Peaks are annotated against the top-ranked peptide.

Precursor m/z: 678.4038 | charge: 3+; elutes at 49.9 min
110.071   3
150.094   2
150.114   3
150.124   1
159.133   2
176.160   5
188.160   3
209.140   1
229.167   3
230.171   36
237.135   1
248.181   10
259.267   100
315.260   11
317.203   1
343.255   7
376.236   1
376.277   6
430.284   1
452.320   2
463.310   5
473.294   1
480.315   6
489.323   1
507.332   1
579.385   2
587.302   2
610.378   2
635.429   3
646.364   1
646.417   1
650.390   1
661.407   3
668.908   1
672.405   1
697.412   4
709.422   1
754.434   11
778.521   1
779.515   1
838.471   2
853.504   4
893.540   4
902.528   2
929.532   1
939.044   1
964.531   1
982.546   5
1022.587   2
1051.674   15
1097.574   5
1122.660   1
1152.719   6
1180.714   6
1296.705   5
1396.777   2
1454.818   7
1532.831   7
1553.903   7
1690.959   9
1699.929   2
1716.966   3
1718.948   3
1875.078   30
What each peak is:
376.277: y1 +K[TMT6plex]
463.310: y2 +S
610.378: y3 +F
697.412: y4 +S
754.434: y5 +G
853.504: y6 +V
982.546: y7 +E
1097.574: y8 +D
1553.903: y10 +VK[TMT6plex]
1690.959: y11 +H
343.255: b1 +[TMT6plex]-I
480.315: b2 +H
579.385: b3 +V
1051.674: b5 +K[TMT6plex]D
1180.714: b6 +E
668.908: b8 2+ +VG
964.531: y7-H2O
315.260: a1
452.320: a2
1152.719: a6
672.405: p-H2O 3+
709.422: internal HVK[TMT6plex]D
110.071: immonium H
230.171: intact tag
Proposed sequence: [TMT6plex]-IHVK[TMT6plex]DEVGSFSK[TMT6plex] [0.99]
PTMs: a TMT 6/10/11-plex tag on the N-terminus, a TMT 6/10/11-plex tag on K4 and a TMT 6/10/11-plex tag on K12
Molecular formula: C84[13C]12H156N19[15N]3O25
Calculated mass: 2032.1926 Da
Precursor error: -1.5 ppm
Share of listed intensity explained: 41%
Bond coverage: 11 of 11
Organism: Bacillus subtilis
Observed mass: 2032.190 Da
Order taken from the database: none

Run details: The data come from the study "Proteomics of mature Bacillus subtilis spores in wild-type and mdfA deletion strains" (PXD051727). The sample material stems from Bacillus subtilis PY79. The sample: strain: PY79; material: mature spores; extract: high pH reversed-phase peptide fraction; fraction: 5. Digestion of the proteins employed trypsin. Measurements were performed with Orbitrap Fusion as the instrument.